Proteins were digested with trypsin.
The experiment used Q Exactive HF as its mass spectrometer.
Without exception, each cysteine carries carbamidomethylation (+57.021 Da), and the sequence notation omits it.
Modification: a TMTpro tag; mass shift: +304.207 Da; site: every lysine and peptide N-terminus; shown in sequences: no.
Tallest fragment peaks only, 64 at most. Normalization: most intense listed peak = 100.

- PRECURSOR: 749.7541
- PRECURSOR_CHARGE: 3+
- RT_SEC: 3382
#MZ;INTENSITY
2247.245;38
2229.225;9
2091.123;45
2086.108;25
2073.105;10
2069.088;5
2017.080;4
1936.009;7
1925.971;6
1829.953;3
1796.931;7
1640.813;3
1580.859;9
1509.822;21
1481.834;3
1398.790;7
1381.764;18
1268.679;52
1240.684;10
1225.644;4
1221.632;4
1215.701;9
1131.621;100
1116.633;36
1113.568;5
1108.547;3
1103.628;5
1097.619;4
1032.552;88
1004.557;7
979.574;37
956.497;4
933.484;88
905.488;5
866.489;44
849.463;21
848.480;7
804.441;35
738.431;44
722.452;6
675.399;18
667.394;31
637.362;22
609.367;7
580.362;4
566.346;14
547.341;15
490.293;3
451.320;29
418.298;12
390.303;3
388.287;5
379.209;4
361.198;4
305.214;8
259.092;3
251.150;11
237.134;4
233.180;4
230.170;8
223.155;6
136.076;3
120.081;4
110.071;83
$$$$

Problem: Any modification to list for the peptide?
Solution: No modification to report.

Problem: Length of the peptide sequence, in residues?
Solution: 14 amino acid residues.

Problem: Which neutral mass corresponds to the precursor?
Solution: 2246.240 Da, the result of (m/z minus 1.00728) times 3.

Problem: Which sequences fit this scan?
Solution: LEQEEVVHLQATDK (confidence 99%)

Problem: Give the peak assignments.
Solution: b(7) 1131.62, b(5) 933.48, b(6) 1032.55, immonium H 110.07, b(8) 1268.68, y(5) 866.49, y(4) 738.43, parent 2247.25, y(6) 979.57, y(7) 1116.63, b(4) 804.44, y(3) 667.39, y(1) 451.32, y(5)-NH3 849.46, b(10) 1509.82, b(9) 1381.76, b(3) 675.40, b(2) 547.34, y(2) 566.35, b(1) 418.30, internal HL 251.15, a(8) 1240.68, y(8) 1215.70, b(11) 1580.86, intact tag 305.21, a(6) 1004.56, b(13) 1796.93, y(5)-H2O 848.48, internal HL-CO 223.16, a(7) 1103.63, a(5) 905.49, internal HLQ 379.21, internal VH 237.13, a(10) 1481.83, y(6)^2 490.29, internal EE 259.09, a(1) 390.30, y(13) 1829.95

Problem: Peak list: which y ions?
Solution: y1, y2, y3, y4, y5, y6, y7, y8 and y13.

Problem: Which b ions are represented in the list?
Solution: b1, b2, b3, b4, b5, b6, b7, b8, b9, b10, b11 and b13.